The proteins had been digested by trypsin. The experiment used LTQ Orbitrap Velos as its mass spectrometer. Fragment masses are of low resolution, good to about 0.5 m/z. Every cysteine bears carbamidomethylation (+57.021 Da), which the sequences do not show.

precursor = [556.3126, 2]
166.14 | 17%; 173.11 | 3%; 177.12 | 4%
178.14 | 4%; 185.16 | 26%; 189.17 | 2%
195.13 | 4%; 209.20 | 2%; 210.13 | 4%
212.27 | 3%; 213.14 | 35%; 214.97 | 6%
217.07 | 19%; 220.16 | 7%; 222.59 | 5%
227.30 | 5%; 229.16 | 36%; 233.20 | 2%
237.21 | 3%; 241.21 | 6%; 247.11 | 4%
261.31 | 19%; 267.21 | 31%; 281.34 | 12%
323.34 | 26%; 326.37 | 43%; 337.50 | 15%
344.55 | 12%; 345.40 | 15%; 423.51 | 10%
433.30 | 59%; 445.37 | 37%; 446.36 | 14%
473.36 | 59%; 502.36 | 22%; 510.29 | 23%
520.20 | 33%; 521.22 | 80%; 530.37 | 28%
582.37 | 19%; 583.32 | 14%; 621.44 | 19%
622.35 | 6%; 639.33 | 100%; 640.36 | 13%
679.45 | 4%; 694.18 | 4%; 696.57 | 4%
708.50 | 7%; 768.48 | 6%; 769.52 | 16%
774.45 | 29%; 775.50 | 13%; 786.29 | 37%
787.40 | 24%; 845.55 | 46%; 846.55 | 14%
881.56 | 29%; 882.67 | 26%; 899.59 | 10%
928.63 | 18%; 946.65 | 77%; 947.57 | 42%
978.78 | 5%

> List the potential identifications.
{"VILFGPFATF": 0.99}

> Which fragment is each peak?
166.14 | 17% y1; 173.11 | 3% n/a; 177.12 | 4% n/a
178.14 | 4% n/a; 185.16 | 26% a2; 189.17 | 2% n/a
195.13 | 4% b2-H2O; 209.20 | 2% n/a; 210.13 | 4% n/a
212.27 | 3% n/a; 213.14 | 35% b2; 214.97 | 6% n/a
217.07 | 19% n/a; 220.16 | 7% n/a; 222.59 | 5% n/a
227.30 | 5% n/a; 229.16 | 36% n/a; 233.20 | 2% n/a
237.21 | 3% n/a; 241.21 | 6% n/a; 247.11 | 4% n/a
261.31 | 19% n/a; 267.21 | 31% y2; 281.34 | 12% n/a
323.34 | 26% n/a; 326.37 | 43% b3; 337.50 | 15% n/a
344.55 | 12% n/a; 345.40 | 15% n/a; 423.51 | 10% n/a
433.30 | 59% n/a; 445.37 | 37% a4; 446.36 | 14% n/a
473.36 | 59% b4; 502.36 | 22% a5; 510.29 | 23% n/a
520.20 | 33% n/a; 521.22 | 80% n/a; 530.37 | 28% b5
582.37 | 19% y5; 583.32 | 14% n/a; 621.44 | 19% y6-H2O
622.35 | 6% y6-H2O isotope; 639.33 | 100% y6; 640.36 | 13% y6 isotope
679.45 | 4% n/a; 694.18 | 4% n/a; 696.57 | 4% n/a
708.50 | 7% n/a; 768.48 | 6% y7-H2O; 769.52 | 16% n/a
774.45 | 29% b7; 775.50 | 13% b7 isotope; 786.29 | 37% y7
787.40 | 24% n/a; 845.55 | 46% b8; 846.55 | 14% b8 isotope
881.56 | 29% y8-H2O; 882.67 | 26% n/a; 899.59 | 10% y8
928.63 | 18% b9-H2O; 946.65 | 77% b9; 947.57 | 42% b9 isotope
978.78 | 5% n/a

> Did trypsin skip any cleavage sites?
No, none.